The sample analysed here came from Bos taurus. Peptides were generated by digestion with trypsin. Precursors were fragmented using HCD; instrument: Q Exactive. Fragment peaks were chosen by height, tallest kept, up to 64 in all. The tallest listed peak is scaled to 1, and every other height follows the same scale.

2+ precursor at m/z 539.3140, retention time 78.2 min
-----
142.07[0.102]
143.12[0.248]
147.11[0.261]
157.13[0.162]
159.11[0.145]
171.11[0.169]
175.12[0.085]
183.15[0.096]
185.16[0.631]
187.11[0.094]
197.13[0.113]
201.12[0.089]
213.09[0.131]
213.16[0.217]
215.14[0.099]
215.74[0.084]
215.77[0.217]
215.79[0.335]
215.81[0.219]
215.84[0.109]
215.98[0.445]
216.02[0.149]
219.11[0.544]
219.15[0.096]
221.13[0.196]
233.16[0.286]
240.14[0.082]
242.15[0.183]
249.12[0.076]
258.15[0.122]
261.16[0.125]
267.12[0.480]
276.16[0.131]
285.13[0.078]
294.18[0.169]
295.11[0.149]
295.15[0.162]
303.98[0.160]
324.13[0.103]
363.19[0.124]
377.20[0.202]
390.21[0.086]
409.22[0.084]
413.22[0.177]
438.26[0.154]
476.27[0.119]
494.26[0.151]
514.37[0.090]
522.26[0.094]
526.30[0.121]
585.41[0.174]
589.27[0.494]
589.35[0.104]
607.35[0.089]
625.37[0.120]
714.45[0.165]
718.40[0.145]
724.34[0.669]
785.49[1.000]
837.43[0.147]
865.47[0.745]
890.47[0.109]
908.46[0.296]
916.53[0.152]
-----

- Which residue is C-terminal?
  Lysine, symbol K.

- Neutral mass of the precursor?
  It is 1076.613 Da, since (m/z − 1.00728) × 2 gives that value.

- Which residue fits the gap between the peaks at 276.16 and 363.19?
  The spacing of 87.03 matches serine (S), whose residue mass is 87.03.

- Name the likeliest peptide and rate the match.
  VIFEIISEK
Confidence in the match: 99%

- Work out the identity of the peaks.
  147.11 -> y1 | 185.16 -> a2 | 213.16 -> b2 | 258.15 -> y2-H2O | 276.16 -> y2 | 363.19 -> y3 | 476.27 -> y4 | 589.35 -> y5 | 718.40 -> y6 | 865.47 -> y7
Another precursor seems to contribute: YMAEALLLR [z=2] - 175.12 -> y1 | 295.11 -> b2 | 514.37 -> y4 | 585.41 -> y5 | 714.45 -> y6 | 785.49 -> y7 | 916.53 -> y8